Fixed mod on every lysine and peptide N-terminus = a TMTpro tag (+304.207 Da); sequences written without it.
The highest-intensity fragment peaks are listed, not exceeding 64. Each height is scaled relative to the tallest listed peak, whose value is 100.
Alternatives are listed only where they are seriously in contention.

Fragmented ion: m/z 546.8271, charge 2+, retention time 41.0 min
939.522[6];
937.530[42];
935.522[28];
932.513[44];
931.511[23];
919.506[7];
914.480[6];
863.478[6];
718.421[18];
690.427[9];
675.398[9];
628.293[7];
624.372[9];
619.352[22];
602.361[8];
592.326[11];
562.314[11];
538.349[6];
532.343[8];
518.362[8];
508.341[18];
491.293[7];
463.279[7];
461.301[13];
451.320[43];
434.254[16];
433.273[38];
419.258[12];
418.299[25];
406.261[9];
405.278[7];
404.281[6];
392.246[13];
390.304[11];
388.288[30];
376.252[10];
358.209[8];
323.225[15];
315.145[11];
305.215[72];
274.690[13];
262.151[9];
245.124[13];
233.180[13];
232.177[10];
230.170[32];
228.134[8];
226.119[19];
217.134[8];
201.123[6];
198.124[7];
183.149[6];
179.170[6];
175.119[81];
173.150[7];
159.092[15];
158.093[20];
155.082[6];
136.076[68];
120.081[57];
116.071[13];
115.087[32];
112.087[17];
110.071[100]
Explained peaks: 175.119 is y1 | 262.151 is y2 | 602.361 is y6 | 491.293 is b1 | 619.352 is b3 | 718.421 is b4 | 158.093 is y1-NH3 | 245.124 is y2-NH3 | 358.209 is y3-NH3 | 690.427 is a4 | 112.087 is immonium R-NH3 | 159.092 is immonium W | 305.215 is intact tag
Peptide matches:
1) WAGVLSR - 0.95
Mods: only the fixed ones
Elemental formula: C44[13C]7H82N12[15N]2O12
Precursor error: -1.4 ppm
Protein: Plakophilin-3 (PKP3, Q9Y446)
Position in protein: 642-648
Measured neutral mass: 1091.640 Da
Residues the ladder does not order: A2-G3

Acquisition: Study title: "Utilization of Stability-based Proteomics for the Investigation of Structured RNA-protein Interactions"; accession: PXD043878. Sampled organism(s): Homo sapiens. Enzyme: trypsin. These are HCD spectra acquired on Orbitrap Exploris 480.